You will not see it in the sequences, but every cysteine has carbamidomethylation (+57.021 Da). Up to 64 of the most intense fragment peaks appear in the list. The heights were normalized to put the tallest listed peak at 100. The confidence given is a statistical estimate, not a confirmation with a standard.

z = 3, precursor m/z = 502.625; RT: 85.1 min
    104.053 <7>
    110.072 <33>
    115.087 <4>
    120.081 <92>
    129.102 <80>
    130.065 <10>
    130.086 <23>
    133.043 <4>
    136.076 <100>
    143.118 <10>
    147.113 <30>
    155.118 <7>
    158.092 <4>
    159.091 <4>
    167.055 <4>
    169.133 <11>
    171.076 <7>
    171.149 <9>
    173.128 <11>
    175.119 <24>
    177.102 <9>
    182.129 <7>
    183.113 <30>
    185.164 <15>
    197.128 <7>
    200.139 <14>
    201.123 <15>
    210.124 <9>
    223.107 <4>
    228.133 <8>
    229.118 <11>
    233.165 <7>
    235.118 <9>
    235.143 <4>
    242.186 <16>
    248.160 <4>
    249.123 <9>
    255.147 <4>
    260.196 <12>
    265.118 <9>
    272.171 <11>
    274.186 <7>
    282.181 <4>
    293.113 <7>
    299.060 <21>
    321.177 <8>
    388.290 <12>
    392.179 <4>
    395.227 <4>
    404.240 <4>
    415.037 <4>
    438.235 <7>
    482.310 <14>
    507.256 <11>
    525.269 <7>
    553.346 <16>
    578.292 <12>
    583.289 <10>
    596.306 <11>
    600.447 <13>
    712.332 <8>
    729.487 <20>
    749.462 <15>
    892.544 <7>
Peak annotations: 136.076 (Imm-Y), 129.102 (y1-18), 147.113 (y1), 130.086 (y1-17), 729.487 (y6), 242.186 (y2-18), 200.139 (a2), 600.447 (y5), 388.290 (y3), 260.196 (y2), 596.306 (b6-18), 210.124 (b2-18), 228.133 (b2), 892.544 (y7), 438.235 (b4-18), 525.269 (b5-18), 392.179 (internal-YEV)
Best hit: QVVESAYEVIKLK
Estimated confidence: secure, 99%
Elemental formula: C69H116N16O21; Theoretical neutral mass: 1504.8501 Da; Share of listed intensity explained: 41%; Bond coverage: 7 of 12; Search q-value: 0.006; Source protein: L-lactate dehydrogenase A chain (LDHA, P00338); Taxon: Homo sapiens

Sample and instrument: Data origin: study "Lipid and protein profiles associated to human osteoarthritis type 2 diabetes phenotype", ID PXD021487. Derived from Homo sapiens. Enzymatic digestion was performed using trypsin. Spectra from Q Exactive, fragmentation method HCD.